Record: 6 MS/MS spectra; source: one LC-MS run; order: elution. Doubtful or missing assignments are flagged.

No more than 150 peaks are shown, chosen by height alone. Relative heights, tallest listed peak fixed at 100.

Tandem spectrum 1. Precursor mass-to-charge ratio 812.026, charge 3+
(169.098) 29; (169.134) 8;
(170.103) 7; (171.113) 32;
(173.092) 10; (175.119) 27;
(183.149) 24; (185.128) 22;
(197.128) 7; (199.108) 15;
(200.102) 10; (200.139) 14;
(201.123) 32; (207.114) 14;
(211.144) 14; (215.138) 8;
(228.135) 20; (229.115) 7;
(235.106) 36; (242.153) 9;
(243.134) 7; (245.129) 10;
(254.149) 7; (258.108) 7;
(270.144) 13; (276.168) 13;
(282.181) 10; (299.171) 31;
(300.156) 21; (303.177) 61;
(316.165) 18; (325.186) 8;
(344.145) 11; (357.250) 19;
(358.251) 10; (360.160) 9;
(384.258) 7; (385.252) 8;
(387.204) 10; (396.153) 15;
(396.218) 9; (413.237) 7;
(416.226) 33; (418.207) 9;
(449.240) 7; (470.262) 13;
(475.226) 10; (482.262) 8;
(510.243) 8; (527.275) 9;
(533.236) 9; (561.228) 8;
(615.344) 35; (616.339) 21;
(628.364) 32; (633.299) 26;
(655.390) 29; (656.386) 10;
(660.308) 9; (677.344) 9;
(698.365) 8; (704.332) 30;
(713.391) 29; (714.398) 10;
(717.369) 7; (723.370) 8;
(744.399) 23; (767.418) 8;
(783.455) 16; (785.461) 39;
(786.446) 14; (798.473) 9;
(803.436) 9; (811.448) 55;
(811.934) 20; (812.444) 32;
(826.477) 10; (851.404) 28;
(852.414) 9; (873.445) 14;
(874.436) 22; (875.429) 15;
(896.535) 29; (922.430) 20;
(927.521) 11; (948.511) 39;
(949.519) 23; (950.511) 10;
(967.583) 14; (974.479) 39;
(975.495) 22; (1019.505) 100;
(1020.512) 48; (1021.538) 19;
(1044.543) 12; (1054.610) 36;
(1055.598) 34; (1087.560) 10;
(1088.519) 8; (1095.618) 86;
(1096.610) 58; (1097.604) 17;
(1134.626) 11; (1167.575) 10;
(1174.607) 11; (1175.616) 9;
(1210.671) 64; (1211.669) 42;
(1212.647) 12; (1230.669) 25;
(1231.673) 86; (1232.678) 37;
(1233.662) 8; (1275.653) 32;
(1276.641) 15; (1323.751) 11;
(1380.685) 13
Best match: QGSSAFVSC(cam)N(deam)GATFPAFASAGDQR
P(correct): 75%
Other candidates: Q(deam)GSSAFVSC(cam)NGATFPAFASAGDQR (prob. 15%)
From protein: Carboxypeptidase regulatory-like domain-containing protein (Rmet_1402, Q1LNJ1)
Residues: 652-675
Assignments (first sequence):
| m/z | ion |
|---|---|
| 175.119 | y1 +R |
| 303.177 | y2 +Q |
| 418.207 | y3 +D |
| 475.226 | y4 +G |
| 633.299 | y6 +SA |
| 704.332 | y7 +A |
| 851.404 | y8 +F |
| 922.430 | y9 +A |
| 1019.505 | y10 +P |
| 510.243 | y10 2+ |
| 229.115 | y4-H2O 2+ |
| 561.228 | b6-NH3 |
| 660.308 | b7-NH3 |
| 852.414 | y8 isotope |
| 1020.512 | y10 isotope |

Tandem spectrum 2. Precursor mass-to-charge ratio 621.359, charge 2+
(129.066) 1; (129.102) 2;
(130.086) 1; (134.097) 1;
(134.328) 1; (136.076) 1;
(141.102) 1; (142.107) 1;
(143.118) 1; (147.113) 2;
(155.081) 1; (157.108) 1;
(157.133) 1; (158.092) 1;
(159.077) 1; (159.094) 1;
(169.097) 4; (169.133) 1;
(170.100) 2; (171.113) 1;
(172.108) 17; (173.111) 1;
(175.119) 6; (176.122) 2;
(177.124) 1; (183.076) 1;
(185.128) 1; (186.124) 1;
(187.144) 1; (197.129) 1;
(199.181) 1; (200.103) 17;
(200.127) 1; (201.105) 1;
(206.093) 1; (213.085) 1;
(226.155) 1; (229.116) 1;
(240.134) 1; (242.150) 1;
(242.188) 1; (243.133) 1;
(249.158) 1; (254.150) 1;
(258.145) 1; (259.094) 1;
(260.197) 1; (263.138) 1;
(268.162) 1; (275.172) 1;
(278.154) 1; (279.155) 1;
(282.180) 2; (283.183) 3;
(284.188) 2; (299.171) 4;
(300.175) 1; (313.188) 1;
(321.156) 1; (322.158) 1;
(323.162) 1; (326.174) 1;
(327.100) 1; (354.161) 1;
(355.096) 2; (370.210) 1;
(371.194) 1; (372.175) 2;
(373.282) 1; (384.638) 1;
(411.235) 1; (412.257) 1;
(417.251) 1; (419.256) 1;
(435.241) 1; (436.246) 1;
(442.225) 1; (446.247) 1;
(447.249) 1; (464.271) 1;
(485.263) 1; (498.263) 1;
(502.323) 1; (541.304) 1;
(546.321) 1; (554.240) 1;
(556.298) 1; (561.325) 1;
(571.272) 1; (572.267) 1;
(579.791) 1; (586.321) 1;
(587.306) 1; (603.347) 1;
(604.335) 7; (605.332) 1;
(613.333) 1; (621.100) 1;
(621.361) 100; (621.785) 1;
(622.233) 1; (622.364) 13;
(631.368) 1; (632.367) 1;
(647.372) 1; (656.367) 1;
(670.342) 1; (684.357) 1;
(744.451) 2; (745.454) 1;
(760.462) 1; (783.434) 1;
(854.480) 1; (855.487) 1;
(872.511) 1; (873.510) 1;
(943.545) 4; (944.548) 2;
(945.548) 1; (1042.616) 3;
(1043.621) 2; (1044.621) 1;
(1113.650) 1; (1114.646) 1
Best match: (cam)-AAVAQIEELLK
P(correct): 85%
Other candidates: another sequence or form (prob. 15%)
Modifications: carbamidomethylation on the N-terminus
From protein: Large ribosomal subunit protein uL4 (rplD, Q1LI38)
Residues: 196-206
Assignments:
| m/z | ion |
|---|---|
| 147.113 | y1 +K |
| 260.197 | y2 +L |
| 373.282 | y3 +L |
| 502.323 | y4 +E |
| 631.368 | y5 +E |
| 744.451 | y6 +I |
| 872.511 | y7 +Q |
| 943.545 | y8 +A |
| 1042.616 | y9 +V |
| 1113.650 | y10 +A |
| 129.066 | b1 +(cam)-A |
| 200.103 | b2 +A |
| 299.171 | b3 +V |
| 370.210 | b4 +A |
| 498.263 | b5 +Q |
| 129.102 | y1-H2O |
| 130.086 | y1-NH3 |
| 242.188 | y2-H2O |
| 855.487 | y7-NH3 |
| 172.108 | a2 |
| 621.361 | precursor 2+ |
| 143.118 | int(AV-CO) |
| 171.113 | int(AV) |
| 242.150 | int(QI) |
| 243.133 | int(IE) |
| 259.094 | int(EE) |
| 313.188 | int(AQI) |
| 371.194 | int(QIE) |
| 372.175 | int(IEE) |
| 412.257 | int(VAQI) |
| 485.263 | int(IEEL) |
| 173.111 | a2 isotope |
| 201.105 | b2 isotope |
| 300.175 | b3 isotope |
| 632.367 | y5 isotope |
| 745.454 | y6 isotope |
| 873.510 | y7 isotope |
| 944.548 | y8 isotope |
| 945.548 | y8 2nd isotope |
| 1043.621 | y9 isotope |
| 1044.621 | y9 2nd isotope |
| 1114.646 | y10 isotope |

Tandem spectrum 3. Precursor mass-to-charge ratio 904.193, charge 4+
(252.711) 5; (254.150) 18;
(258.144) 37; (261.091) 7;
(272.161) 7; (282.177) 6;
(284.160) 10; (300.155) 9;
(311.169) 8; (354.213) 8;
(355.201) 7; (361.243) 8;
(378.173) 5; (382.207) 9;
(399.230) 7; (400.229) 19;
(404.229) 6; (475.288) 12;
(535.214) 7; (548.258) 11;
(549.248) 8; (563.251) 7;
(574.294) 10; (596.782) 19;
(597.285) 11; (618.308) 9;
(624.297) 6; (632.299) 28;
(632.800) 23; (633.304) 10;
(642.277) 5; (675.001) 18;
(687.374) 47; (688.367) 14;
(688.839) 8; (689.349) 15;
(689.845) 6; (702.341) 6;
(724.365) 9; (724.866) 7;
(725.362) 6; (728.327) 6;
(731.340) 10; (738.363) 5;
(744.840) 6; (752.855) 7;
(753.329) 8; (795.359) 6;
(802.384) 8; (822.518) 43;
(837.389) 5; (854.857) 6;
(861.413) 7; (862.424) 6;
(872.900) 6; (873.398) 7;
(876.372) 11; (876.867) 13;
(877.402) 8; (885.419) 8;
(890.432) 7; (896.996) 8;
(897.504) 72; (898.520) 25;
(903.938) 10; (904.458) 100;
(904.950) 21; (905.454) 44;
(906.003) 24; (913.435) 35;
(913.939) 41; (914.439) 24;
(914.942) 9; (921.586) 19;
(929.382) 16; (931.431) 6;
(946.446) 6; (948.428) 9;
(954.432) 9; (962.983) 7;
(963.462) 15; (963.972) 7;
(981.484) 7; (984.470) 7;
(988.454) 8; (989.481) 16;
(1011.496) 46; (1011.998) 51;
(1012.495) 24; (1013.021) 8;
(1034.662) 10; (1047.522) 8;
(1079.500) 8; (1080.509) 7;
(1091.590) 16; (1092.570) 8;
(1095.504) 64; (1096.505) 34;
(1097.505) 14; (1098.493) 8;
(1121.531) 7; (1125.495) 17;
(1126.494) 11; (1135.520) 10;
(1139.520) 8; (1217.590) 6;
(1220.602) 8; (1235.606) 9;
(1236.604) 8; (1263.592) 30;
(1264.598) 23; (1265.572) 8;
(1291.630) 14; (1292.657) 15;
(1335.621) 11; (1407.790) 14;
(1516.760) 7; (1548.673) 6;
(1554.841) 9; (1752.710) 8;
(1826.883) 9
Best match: VLN(deam)ALDEKFEMETAPVGGAGYEAEGHPLPDNTLK
P(correct): 80%
Other candidates: VLNALDEKFEMETAPVGGAGYEAEGHPLPDNTLK via the M+1 peak (prob. 10%)
From protein: 3-isopropylmalate dehydrogenase (leuB, Q1LKH7)
Residues: 22-55
Assignments (first sequence):
| m/z | ion |
|---|---|
| 361.243 | y3 +TLK |
| 475.288 | y4 +N |
| 687.374 | y6 +PD |
| 897.504 | y8 +PL |
| 1091.590 | y10 +GH |
| 913.435 | y18 2+ |
| 962.983 | y19 2+ +V |
| 1011.496 | y20 2+ +P |
| 399.230 | b4 |
| 1291.630 | b11 |
| 702.341 | y13-NH3 2+ |
| 738.363 | b7-H2O |
| 752.855 | b13-NH3 2+ |
| 254.150 | int(PVG) |
| 300.155 | int(LN(deam)A) |
| 382.207 | int(PVGGA) |
| 913.939 | y18 2+ isotope |
| 914.439 | y18 2+ 2nd isotope |
| 914.942 | y18 2+ 3rd isotope |
| 1011.998 | y20 2+ isotope |
| 1012.495 | y20 2+ 2nd isotope |

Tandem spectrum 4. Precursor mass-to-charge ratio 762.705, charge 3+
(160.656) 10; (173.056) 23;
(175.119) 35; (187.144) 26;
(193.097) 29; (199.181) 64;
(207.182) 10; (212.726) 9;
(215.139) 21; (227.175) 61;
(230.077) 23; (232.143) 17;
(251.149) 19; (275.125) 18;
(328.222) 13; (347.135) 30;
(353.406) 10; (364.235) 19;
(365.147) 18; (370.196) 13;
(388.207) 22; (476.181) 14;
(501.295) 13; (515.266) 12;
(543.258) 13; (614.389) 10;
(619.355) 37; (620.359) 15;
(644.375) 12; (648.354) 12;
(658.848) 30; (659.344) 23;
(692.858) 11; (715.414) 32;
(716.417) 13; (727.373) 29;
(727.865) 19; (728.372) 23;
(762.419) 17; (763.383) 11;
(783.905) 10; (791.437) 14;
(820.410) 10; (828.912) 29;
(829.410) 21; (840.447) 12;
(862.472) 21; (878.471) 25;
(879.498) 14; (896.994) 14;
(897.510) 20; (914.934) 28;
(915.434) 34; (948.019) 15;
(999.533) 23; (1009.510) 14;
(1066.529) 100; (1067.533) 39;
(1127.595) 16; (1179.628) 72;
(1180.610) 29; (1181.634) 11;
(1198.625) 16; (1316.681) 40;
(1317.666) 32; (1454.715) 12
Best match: ILAC(cam)GN(deam)GGSAADAQHFAAELVGR
P(correct): 90%
Modifications: carbamidomethylation on C4 and deamidation on N6
From protein: Phosphoheptose isomerase (yraO, Q1LHS5)
Residues: 45-67
Assignments:
| m/z | ion |
|---|---|
| 175.119 | y1 +R |
| 232.143 | y2 +G |
| 644.375 | y6 |
| 715.414 | y7 +A |
| 862.472 | y8 +F |
| 999.533 | y9 +H |
| 1127.595 | y10 +Q |
| 1198.625 | y11 +A |
| 692.858 | y13 2+ +AD |
| 828.912 | y17 2+ |
| 914.934 | y19 2+ +GN(deam) |
| 227.175 | b2 +IL |
| 515.266 | b5 +AC(cam)G |
| 1180.610 | y11-H2O |
| 820.410 | y17-NH3 2+ |
| 199.181 | a2 |
| 230.077 | int(GN(deam)G) |
| 716.417 | y7 isotope |
| 829.410 | y17 2+ isotope |
| 915.434 | y19 2+ isotope |

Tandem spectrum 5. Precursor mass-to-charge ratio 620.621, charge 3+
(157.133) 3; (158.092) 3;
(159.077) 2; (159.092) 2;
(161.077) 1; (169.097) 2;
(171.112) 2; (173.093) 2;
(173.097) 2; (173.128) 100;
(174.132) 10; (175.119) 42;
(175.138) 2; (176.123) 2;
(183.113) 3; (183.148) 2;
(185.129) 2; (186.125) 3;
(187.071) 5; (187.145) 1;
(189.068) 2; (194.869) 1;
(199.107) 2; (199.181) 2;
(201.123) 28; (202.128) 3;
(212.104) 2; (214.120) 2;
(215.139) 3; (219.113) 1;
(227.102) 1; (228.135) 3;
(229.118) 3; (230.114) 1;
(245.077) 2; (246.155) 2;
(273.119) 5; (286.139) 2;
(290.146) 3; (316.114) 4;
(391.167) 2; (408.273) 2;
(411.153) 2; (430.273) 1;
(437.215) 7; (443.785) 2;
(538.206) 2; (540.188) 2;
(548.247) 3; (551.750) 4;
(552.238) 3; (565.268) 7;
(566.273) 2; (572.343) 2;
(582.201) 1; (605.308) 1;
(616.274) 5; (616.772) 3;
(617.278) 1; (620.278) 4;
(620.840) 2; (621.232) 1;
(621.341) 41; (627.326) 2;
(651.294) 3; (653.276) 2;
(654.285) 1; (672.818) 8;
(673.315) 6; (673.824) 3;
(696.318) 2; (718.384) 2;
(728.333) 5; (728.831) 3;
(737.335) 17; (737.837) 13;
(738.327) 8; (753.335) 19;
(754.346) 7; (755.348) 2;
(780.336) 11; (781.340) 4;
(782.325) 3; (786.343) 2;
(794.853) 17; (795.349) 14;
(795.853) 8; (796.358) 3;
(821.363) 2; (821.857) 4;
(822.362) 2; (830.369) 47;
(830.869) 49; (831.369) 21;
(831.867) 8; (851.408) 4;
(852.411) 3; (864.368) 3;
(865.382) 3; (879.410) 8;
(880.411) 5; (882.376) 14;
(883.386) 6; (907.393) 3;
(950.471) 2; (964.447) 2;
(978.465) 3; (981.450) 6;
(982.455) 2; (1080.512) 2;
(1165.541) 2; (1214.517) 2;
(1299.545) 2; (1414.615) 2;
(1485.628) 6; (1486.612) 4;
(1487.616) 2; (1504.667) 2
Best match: SLADELEVVEGMQFDR, carrying a sodium ion in place of a proton (+21.982 Da) at an undetermined site
P(correct): 90%
From protein: Chaperonin GroEL (groEL, Q1LQS4)
Residues: 182-197
Assignments:
| m/z | ion |
|---|---|
| 175.119 | y1 +R |
| 290.146 | y2 +D |
| 437.215 | y3 +F |
| 219.113 | y3 2+ |
| 565.268 | y4 +Q |
| 696.318 | y5 +M |
| 753.335 | y6 +G |
| 882.376 | y7 +E |
| 981.450 | y8 +V |
| 1080.512 | y9 +V |
| 616.274 | y10 2+ +E(na) |
| 672.818 | y11 2+ +L |
| 737.335 | y12 2+ +E |
| 794.853 | y13 2+ +D |
| 830.369 | y14 2+ +A |
| 201.123 | b2 +SL |
| 780.336 | b7 |
| 879.410 | b8 +V |
| 978.465 | b9 +V |
| 158.092 | y1-NH3 |
| 273.119 | y2-NH3 |
| 548.247 | y4-NH3 |
| 864.368 | y7-H2O |
| 1214.517 | y10-NH3 |
| 728.333 | y12-H2O 2+ |
| 786.343 | y13-NH3 2+ |
| 821.363 | y14-H2O 2+ |
| 821.857 | y14-NH3 2+ |
| 183.113 | b2-H2O |
| 173.128 | a2 |
| 851.408 | a8 |
| 157.133 | int(LA-CO) |
| 159.077 | int(AD-CO) |
| 185.129 | int(LA) |
| 187.071 | int(AD) |
| 189.068 | int(GM) |
| 229.118 | int(VE) |
| 245.077 | int(DE) |
| 286.139 | int(VEG) |
| 316.114 | int(ADE) |
| 174.132 | a2 isotope |
| 176.123 | y1 isotope |
| 202.128 | b2 isotope |
| 566.273 | y4 isotope |
| 616.772 | y10 2+ isotope |
| 617.278 | y10 2+ 2nd isotope |
| 673.315 | y11 2+ isotope |
| 728.831 | y12-H2O 2+ isotope |
| 737.837 | y12 2+ isotope |
| 781.340 | b7 isotope |
| 795.349 | y13 2+ isotope |
| 795.853 | y13 2+ 2nd isotope |
| 796.358 | y13 2+ 3rd isotope |
| 822.362 | y14-NH3 2+ isotope |
| 830.869 | y14 2+ isotope |
| 831.369 | y14 2+ 2nd isotope |
| 831.867 | y14 2+ 3rd isotope |
| 852.411 | a8 isotope |
| 880.411 | b8 isotope |
| 883.386 | y7 isotope |
| 982.455 | y8 isotope |

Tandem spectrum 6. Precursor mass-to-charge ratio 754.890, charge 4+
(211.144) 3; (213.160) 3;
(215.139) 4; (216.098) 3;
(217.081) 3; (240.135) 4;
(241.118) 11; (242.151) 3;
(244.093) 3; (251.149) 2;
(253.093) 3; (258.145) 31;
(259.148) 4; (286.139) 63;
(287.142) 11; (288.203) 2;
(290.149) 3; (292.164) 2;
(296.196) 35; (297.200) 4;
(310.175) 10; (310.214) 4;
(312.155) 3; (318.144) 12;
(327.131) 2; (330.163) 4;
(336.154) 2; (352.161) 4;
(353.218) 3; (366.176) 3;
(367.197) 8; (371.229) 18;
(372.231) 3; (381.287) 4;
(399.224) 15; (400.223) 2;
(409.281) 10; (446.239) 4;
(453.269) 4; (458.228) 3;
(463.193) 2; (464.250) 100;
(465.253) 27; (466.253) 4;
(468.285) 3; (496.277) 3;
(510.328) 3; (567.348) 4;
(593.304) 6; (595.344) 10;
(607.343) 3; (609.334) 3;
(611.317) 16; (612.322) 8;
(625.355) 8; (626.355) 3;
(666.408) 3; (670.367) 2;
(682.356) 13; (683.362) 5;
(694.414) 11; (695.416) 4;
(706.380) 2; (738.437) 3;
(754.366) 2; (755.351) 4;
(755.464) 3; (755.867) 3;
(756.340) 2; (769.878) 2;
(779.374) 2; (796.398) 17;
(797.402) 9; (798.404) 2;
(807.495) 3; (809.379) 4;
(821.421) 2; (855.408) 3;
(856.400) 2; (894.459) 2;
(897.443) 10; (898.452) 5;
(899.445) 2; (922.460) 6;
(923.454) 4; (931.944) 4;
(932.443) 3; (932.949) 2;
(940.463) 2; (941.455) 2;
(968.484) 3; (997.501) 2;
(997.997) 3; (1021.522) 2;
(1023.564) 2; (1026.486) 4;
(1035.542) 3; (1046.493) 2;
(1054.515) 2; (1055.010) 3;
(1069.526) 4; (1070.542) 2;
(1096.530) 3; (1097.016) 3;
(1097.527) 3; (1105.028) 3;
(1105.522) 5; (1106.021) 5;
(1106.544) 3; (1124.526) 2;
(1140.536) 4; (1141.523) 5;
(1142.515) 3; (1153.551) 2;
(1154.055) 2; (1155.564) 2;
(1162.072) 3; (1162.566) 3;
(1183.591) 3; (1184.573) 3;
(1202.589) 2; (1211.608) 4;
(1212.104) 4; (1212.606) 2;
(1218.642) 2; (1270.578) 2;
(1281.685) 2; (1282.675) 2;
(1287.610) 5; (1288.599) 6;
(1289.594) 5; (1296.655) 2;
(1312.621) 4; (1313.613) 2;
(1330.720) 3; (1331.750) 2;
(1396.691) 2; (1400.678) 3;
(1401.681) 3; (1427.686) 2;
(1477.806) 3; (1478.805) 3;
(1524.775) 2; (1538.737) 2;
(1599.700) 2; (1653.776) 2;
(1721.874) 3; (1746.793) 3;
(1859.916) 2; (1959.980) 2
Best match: N(deam)GLLPVVLTDLQVDHLFNETNAFPGYK via the M+1 peak
P(correct): 90%
Modifications: deamidation on N1
From protein: 3-isopropylmalate dehydratase small subunit (leuD, Q1LKH6)
Residues: 123-149
Assignments:
| m/z | ion |
|---|---|
| 310.175 | y2 +YK |
| 367.197 | y3 +G |
| 464.250 | y4 +P |
| 611.317 | y5 +F |
| 682.356 | y6 +A |
| 796.398 | y7 +N |
| 897.443 | y8 +T |
| 1026.486 | y9 +E |
| 1140.536 | y10 +N |
| 1287.610 | y11 +F |
| 1400.678 | y12 +L |
| 1054.515 | y18 2+ |
| 1105.028 | y19 2+ +T |
| 683.362 | y24 4+ |
| 286.139 | b3 +N(deam)GL |
| 399.224 | b4 +L |
| 496.277 | b5 +P |
| 595.344 | b6 +V |
| 694.414 | b7 +V |
| 807.495 | b8 +L |
| 1023.564 | b10 +TD |
| 1478.805 | b14 |
| 292.164 | y2-H2O |
| 446.239 | y4-H2O |
| 779.374 | y7-NH3 |
| 1270.578 | y11-NH3 |
| 931.944 | y16-NH3 2+ |
| 1096.530 | y19-NH3 2+ |
| 1202.589 | y21-NH3 2+ |
| 258.145 | a3 |
| 371.229 | a4 |
| 567.348 | a6 |
| 211.144 | int(LP) |
| 213.160 | int(VL) |
| 215.139 | int(LT) |
| 216.098 | int(TN) |
| 217.081 | int(TD) |
| 242.151 | int(LQ) |
| 244.093 | int(NE) |
| 251.149 | int(HL) |
| 253.093 | int(DH) |
| 296.196 | int(PVV) |
| 310.214 | int(LPV) |
| 312.155 | int(LTD-H2O) |
| 318.144 | int(PGY) |
| 330.163 | int(LTD) |
| 352.161 | int(VDH) |
| 366.176 | int(DHL) |
| 409.281 | int(LPVV) |
| 458.228 | int(TDLQ) |
| 510.328 | int(PVVLT) |
| 625.355 | int(PVVLTD) |
| 259.148 | a3 isotope |
| 287.142 | b3 isotope |
| 297.200 | int(PVV) isotope |
| 372.231 | a4 isotope |
| 400.223 | b4 isotope |
| 465.253 | y4 isotope |
| 466.253 | y4 2nd isotope |
| 612.322 | y5 isotope |
| 626.355 | int(PVVLTD) isotope |
| 695.416 | b7 isotope |
| 797.402 | y7 isotope |
| 798.404 | y7 2nd isotope |
| 898.452 | y8 isotope |
| 932.443 | y16-NH3 2+ isotope |
| 932.949 | y16-NH3 2+ 2nd isotope |
| 1055.010 | y18 2+ isotope |
| 1105.522 | y19 2+ isotope |
| 1106.021 | y19 2+ 2nd isotope |
| 1401.681 | y12 isotope |

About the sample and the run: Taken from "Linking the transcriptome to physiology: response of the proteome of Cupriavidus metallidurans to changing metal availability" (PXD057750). The sample is from Cupriavidus metallidurans CH34. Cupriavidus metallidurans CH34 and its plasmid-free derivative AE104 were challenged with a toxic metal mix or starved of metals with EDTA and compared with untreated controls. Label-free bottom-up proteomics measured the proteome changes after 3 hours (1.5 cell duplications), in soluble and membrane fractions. The digestion used trypsin. Acquired on Orbitrap Exploris 480 with HCD.